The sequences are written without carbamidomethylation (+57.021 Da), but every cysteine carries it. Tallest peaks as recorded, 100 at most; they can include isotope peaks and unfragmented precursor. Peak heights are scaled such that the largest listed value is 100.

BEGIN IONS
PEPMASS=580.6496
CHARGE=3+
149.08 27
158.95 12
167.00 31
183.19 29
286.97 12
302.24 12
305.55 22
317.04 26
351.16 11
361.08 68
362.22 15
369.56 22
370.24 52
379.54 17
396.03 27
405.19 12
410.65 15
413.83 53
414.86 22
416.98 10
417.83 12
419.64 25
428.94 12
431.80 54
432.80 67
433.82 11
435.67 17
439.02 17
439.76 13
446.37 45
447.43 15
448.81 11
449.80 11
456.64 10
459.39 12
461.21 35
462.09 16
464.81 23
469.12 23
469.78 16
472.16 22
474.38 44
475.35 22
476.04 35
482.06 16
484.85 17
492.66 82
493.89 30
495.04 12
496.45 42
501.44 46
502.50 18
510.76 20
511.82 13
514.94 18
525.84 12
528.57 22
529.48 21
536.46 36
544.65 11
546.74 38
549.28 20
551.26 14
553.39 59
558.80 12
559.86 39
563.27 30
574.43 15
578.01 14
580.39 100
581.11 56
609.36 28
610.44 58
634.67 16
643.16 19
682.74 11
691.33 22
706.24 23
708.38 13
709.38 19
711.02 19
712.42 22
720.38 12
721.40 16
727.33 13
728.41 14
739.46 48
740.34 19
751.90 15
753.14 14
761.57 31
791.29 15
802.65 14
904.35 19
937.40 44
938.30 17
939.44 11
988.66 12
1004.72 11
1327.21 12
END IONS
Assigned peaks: 302.24 (y_2) | 361.08 (b_3) | 362.22 (b_3 isotope) | 370.24 (b_6^2 or b_10^3) | 396.03 (y_7^2) | 474.38 (b_4) | 496.45 (y_4) | 501.44 (y_9^2) | 610.44 (b_5) | 721.40 (b_6-18) | 739.46 (b_6) | 740.34 (b_6 isotope) | 791.29 (y_7) | 904.35 (y_8)
Best candidate: R(+10)GHIK(+8)EPLGTHGHM(ox)K(+8)
Confidence in the match: very high
Modifications: a heavy SILAC label on R1, a heavy SILAC label on K5, oxidation on M14 and a heavy SILAC label on K15
Molecular formula: C55[13C]18H120N18[15N]8O20S
Calculated mass: 1738.9260 Da
Cleavages seen: 8 of 14
Neutral mass: 1738.927 Da
Residues the ladder does not order: R1-H3, G9-H11, G12-H13, M14-K15

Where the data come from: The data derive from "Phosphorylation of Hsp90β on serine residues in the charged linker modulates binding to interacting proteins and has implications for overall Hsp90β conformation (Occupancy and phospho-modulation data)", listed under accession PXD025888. The sample is from Homo sapiens. Mass spectrometer: Orbitrap Fusion. The fragment scans are low resolution (about ±0.5 m/z).